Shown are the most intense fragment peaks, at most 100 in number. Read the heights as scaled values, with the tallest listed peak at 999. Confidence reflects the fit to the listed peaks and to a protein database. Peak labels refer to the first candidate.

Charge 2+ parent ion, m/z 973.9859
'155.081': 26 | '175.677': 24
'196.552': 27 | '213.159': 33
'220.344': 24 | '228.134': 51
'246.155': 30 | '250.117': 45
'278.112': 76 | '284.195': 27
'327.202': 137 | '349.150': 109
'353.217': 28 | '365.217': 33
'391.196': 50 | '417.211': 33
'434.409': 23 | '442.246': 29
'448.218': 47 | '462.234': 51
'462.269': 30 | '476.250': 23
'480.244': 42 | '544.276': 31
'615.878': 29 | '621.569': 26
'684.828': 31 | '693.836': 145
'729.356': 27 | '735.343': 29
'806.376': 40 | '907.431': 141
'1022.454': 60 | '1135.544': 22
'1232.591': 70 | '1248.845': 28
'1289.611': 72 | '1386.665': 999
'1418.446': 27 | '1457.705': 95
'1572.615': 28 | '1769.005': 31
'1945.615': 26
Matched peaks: {"155.08": "internal PG", "213.16": "b2", "228.13": "internal LN", "246.16": "y2", "250.12": "internal NY-CO", "278.11": "internal NY", "327.20": "b3", "349.15": "internal NYA", "365.22": "internal PGPL", "391.20": "internal LNY", "462.23": "internal LNYA", "476.25": "y4", "480.24": "internal PGPLD", "544.28": "b5-NH3", "684.83": "y13-H2O 2+", "693.84": "y13 2+", "729.36": "y14 2+", "735.34": "y6", "806.38": "y7", "907.43": "y8", "1022.45": "y9", "1135.54": "y10", "1232.59": "y11", "1289.61": "y12", "1386.67": "y13", "1457.71": "y14"}
Candidate peptides: {"VLNYAPGPLDTAMQTEAR": "99%"}
Modifications: none
Elemental formula: C84H135N23O28S
Calculated monoisotopic mass: 1945.9568 Da
Explained intensity: 83%
Backbone bonds with an ion: 13 of 17
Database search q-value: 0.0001
Neutral mass: 1945.957 Da
Stretches of unproven order: V1-L2, M13-Q14, T15-E16, A17-R18

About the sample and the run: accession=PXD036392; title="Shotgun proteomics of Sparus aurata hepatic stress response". Material from Sparus aurata was analysed. Sample conditions: material: liver; trial: overcrowding; time: 54 days. The peptides come from proteins digested with trypsin. Instrument of acquisition: Q Exactive.